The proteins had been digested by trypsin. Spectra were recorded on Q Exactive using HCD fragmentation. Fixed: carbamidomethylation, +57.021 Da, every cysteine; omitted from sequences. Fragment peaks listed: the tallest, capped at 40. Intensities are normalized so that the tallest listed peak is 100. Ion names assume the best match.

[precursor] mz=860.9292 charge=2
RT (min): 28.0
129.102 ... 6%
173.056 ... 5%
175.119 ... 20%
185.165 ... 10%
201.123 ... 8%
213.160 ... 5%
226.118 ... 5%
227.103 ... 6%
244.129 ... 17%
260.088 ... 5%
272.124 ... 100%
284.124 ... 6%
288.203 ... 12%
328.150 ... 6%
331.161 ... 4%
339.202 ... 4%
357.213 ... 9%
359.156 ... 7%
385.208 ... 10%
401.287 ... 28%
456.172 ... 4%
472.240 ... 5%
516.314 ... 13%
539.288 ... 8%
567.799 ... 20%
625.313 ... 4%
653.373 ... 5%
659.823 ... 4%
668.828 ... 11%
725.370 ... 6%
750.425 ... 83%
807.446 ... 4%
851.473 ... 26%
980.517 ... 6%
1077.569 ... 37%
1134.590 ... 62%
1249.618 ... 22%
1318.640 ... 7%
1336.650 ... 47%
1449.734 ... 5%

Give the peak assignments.
175.119 = y1 +R; 288.203 = y2 +L; 401.287 = y3 +I; 516.314 = y4 +D; 653.373 = y5 +H; 750.425 = y6 +P; 851.473 = y7 +T; 980.517 = y8 +E; 1077.569 = y9 +P; 539.288 = y9^2; 1134.590 = y10 +G; 567.799 = y10^2; 1249.618 = y11 +D; 625.313 = y11^2; 1336.650 = y12 +S; 668.828 = y12^2; 1449.734 = y13 +I; 725.370 = y13^2; 173.056 = b2 +GD; 272.124 = b3 +V; 385.208 = b4 +I; 472.240 = b5 +S; 1318.640 = y12-18; 659.823 = y12-18^2; 244.129 = a3; 357.213 = a4; 185.165 = internal VI-28; 201.123 = internal IS; 213.160 = internal VI; 227.103 = internal PE; 260.088 = internal SDG; 284.124 = internal GPE; 328.150 = internal PET

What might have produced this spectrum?
GDVISDGPETPHDILR
Assignment confidence: 99%
Could also be: nothing close

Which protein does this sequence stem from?
DNA-directed RNA polymerase subunit beta' (rpoC, B6ENR2), residues 1207 to 1222.

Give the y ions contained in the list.
y1, y2, y3, y4, y5, y6, y7, y8, y9, y10, y11, y12 and y13.

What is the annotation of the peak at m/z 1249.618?
Ion y11 is the peak at m/z 1249.618: the last 11 residues (DGPETPHDILR), charge 1+.